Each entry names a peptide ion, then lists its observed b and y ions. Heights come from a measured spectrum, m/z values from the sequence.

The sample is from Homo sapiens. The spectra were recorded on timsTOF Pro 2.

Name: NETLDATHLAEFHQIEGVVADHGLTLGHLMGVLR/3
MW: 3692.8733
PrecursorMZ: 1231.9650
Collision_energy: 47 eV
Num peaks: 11
345.140 354 b3+
644.289 479 b6+
688.417 250 y6+
702.401 830 y13++
759.914 342 y14++
995.479 230 b9+
995.582 105 y9+
1003.484 983 b18++
1088.537 999 b20++
1195.559 254 b11+
1435.209 399 b27++

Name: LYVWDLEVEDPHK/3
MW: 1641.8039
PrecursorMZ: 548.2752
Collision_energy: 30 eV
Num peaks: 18
277.155 476 b2+
284.172 254 y2+
313.151 628 y5++
376.223 291 b3+
381.224 661 y3+
483.748 33 y8++
496.251 676 y4+
625.294 770 y5+
634.301 545 y10++
677.329 389 b5+
683.836 392 y11++
724.362 999 y6+
790.413 407 b6+
853.405 519 y7+
919.456 182 b7+
966.489 265 y8+
1081.516 261 y9+
1529.727 33 y12+

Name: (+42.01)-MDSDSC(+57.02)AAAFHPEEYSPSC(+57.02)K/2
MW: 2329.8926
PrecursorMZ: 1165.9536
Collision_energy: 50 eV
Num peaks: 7
491.228 801 y4+
578.176 999 b5+
578.260 959 y5+
951.318 742 b9+
1096.462 475 y9+
1380.589 475 y11+
1451.626 139 y12+

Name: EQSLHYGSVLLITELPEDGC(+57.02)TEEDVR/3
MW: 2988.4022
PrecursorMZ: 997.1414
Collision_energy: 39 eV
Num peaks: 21
274.187 238 y2+
389.214 359 y3+
518.257 293 y4+
557.780 656 b10++
614.322 433 b11++
647.299 687 y5+
653.764 929 y11++
670.864 484 b12++
710.306 488 y12++
721.388 999 b13++
748.347 636 y6+
785.909 773 b14++
842.451 702 b15++
908.378 265 y7+
965.399 273 y8+
994.978 476 y17++
1001.469 367 b9+
1114.553 258 b10+
1236.584 340 b22++
1306.522 421 y11+
1340.721 191 b12+

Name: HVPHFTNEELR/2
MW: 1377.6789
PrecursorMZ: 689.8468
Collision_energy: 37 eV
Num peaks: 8
237.135 999 b2+
417.246 716 y3+
660.331 283 y5+
761.379 342 y6+
908.447 614 y7+
1045.506 753 y8+
1091.490 422 b9+
1142.559 865 y9+

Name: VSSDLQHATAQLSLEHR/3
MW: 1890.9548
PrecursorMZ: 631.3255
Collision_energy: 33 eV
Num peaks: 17
312.178 999 y2+
441.220 335 y3+
554.305 862 y4+
631.834 476 y11++
641.337 726 y5+
752.405 659 y13++
754.421 448 y6+
809.918 594 y14++
853.434 221 y15++
882.479 160 y7+
896.950 467 y16++
953.516 66 y8+
1010.490 561 b10+
1054.564 862 y9+
1125.601 400 y10+
1138.549 339 b11+
1262.660 283 y11+

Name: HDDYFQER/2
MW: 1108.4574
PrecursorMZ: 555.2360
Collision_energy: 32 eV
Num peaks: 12
253.093 229 b2+
304.162 175 y2+
368.120 399 b3+
432.220 154 y3+
531.183 232 b4+
579.289 534 y4+
678.252 237 b5+
742.352 999 y5+
806.310 144 b6+
857.379 685 y6+
935.353 161 b7+
972.406 965 y7+

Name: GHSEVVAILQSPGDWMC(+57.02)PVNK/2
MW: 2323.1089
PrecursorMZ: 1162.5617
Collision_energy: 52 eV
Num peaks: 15
411.162 535 b4+
457.277 915 y4+
510.231 500 b5+
609.299 900 b6+
617.308 837 y5+
680.336 999 b7+
748.348 485 y6+
793.420 929 b8+
906.504 197 b9+
934.427 851 y7+
1034.563 661 b10+
1121.595 591 b11+
1203.529 837 y10+
1290.561 331 y11+
1531.703 471 y13+

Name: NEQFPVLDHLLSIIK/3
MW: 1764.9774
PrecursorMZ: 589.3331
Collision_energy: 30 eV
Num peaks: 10
372.151 600 b3+
460.313 536 y4+
526.329 620 y9++
573.397 234 y5+
624.390 999 y11++
697.924 516 y12++
938.567 294 y8+
1051.651 226 y9+
1150.719 286 y10+
1247.772 282 y11+

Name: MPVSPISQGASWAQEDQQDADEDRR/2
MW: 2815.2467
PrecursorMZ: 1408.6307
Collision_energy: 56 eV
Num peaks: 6
331.220 999 y2+
575.290 697 y4+
761.354 929 y6+
840.428 418 b8+
876.381 821 y7+
1132.498 372 y9+

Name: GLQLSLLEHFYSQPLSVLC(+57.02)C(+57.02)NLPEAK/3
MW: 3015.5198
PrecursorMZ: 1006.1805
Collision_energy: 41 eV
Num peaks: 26
444.245 611 y4+
496.220 608 y8++
499.287 210 b5+
552.762 551 y9++
557.329 80 y5+
671.372 187 y6+
694.864 388 b12++
725.456 314 b7+
750.881 404 y13++
758.893 474 b13++
807.420 217 b14++
831.403 224 y7+
854.498 257 b8+
863.962 307 b15++
907.478 384 b16++
991.434 999 y8+
991.557 174 b9+
1082.022 277 y18++
1093.569 180 b19++
1104.518 254 y9+
1138.625 331 b10+
1203.586 97 y10+
1230.606 448 b21++
1290.618 214 y11+
1388.721 341 b12+
1500.755 140 y13+

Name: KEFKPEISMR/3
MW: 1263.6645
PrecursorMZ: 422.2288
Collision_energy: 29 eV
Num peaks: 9
366.689 636 y6++
393.191 458 y3+
405.213 500 b3+
430.737 561 y7++
506.276 652 y4+
635.318 578 y5+
732.371 999 y6+
759.404 87 b6+
860.466 557 y7+

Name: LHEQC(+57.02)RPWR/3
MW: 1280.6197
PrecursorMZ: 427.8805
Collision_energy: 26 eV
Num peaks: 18
251.150 97 b2+
254.629 78 b4++
361.198 120 y2+
380.193 60 b3+
387.695 107 y5++
412.695 90 b6++
451.724 79 y6++
458.251 362 y3+
461.222 20 b7++
508.251 45 b4+
516.246 999 y7++
584.775 436 y8++
614.352 49 y4+
668.282 32 b5+
774.383 68 y5+
824.383 56 b6+
902.441 54 y6+
1031.484 31 y7+